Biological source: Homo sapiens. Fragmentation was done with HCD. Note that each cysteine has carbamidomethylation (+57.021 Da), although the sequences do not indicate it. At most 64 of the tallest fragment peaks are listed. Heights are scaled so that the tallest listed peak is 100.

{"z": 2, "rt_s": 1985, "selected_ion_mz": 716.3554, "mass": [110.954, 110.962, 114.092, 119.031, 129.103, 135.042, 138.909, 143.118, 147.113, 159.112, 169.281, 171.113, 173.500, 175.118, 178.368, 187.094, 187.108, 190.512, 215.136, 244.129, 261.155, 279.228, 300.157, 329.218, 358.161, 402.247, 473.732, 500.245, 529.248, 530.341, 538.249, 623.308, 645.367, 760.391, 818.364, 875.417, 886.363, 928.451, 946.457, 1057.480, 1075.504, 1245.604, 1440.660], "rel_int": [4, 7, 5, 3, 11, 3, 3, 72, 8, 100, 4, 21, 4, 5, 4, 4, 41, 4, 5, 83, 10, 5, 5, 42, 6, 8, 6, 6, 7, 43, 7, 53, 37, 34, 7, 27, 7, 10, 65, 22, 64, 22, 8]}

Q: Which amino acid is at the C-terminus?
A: It is lysine (K).

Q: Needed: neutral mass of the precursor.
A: 1430.696 Da. Working: subtract the proton mass 1.00728 from the m/z, then multiply by 2.

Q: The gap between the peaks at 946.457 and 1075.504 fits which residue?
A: The gap comes to 129.047. The residue that fits is glutamate (E), residue mass 129.043.

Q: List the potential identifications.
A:
* SVGIEADDDRLNK | secure, 99%

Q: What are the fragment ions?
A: 129.103 y1-18 | 143.118 internal GI-28 | 147.113 y1 | 159.112 a2 | 171.113 internal GI | 187.108 b2 | 244.129 b3 | 261.155 y2 | 300.157 internal GIE | 473.732 y8^2 | 500.245 internal DDRL | 529.248 y9-18^2 | 530.341 y4 | 538.249 y9^2 | 623.308 y11^2 | 645.367 y5 | 760.391 y6 | 875.417 y7 | 928.451 y8-18 | 946.457 y8 | 1057.480 y9-18 | 1075.504 y9 | 1245.604 y11